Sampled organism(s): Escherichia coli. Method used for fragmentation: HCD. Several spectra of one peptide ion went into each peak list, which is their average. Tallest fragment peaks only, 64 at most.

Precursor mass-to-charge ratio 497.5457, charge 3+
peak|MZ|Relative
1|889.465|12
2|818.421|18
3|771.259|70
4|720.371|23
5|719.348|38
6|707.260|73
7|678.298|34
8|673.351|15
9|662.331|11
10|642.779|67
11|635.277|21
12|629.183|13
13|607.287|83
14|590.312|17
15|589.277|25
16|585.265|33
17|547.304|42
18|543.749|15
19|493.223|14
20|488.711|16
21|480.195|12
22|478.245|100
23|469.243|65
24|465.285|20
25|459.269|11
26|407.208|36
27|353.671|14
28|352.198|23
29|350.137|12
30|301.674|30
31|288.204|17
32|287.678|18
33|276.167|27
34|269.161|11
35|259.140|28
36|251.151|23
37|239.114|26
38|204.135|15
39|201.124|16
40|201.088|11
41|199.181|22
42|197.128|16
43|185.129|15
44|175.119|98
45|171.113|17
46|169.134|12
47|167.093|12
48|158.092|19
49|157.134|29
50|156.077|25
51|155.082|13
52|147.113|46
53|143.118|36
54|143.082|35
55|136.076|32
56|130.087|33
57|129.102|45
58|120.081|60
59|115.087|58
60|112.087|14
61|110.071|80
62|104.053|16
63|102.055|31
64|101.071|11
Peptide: AADM[Oxidation]TGADIEAMTR with a sodium ion in place of a proton (+21.982 Da) (unlocalised)
Estimated probability: 99%
Protein match: Large ribosomal subunit protein uL11 (rplK, P0A7J7)
Fragment assignments: 478.245 [y4] | 175.119 [y1] | 607.287 [y5] | 707.260 [b8-CH4SO] | 771.259 [b8] | 115.087 [a2] | 407.208 [y3] | 143.082 [b2] | 102.055 [imm(E)] | 259.140 [y2-NH3] | 276.167 [y2] | 589.277 [y5-H2O] | 720.371 [y6] | 158.092 [y1-NH3] | 104.053 [imm(M)] | 543.749 [y10^2] | 112.087 [imm(R-NH3)] | 493.223 [y9^2]